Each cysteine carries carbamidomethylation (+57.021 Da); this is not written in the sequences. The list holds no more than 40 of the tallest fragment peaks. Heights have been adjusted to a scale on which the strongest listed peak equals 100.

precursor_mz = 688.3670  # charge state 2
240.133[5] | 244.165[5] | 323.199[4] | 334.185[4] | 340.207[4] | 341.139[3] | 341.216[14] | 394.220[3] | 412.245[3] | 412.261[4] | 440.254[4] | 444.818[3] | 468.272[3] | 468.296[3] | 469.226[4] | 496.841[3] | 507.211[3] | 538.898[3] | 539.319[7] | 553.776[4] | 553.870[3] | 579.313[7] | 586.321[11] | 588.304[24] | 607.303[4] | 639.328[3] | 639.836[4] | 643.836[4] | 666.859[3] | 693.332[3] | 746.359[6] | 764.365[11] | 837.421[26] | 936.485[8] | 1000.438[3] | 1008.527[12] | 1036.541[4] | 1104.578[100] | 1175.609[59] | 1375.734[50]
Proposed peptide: VTAPAVGGHSSAPPK, probability 99%
Elemental formula: C60H98N18O19; Monoisotopic mass: 1374.7256 Da; Error: -4.4 ppm; Matched intensity: 75%; Bonds covered: 8 of 14; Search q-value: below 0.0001; Protein match: Carboxypeptidase S (CCNA_00773, A0A0H3C6J6); Protein positions: 252-266; Organism: Caulobacter vibrioides; Stretches of unproven order: V1-T2, P4-A5, G7-H9, P14-K15
Peak identities: 1104.578: y12 | 1175.609: y13 | 1375.734: parent | 837.421: y9 | 588.304: y13++ | 341.216: y3 | 586.321: y6 | 936.485: y10 | 539.319: b6 | 579.313: y13-H2O++ | 240.133: int APA | 244.165: y2 | 412.261: y4 | 440.254: b5

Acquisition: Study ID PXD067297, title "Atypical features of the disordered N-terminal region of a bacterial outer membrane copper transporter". Origin (species): Caulobacter vibrioides NA1000. Recorded for this sample: strain: NA1000; medium: PYE. The peptides result from digestion with trypsin. Analysis was carried out on timsTOF Pro.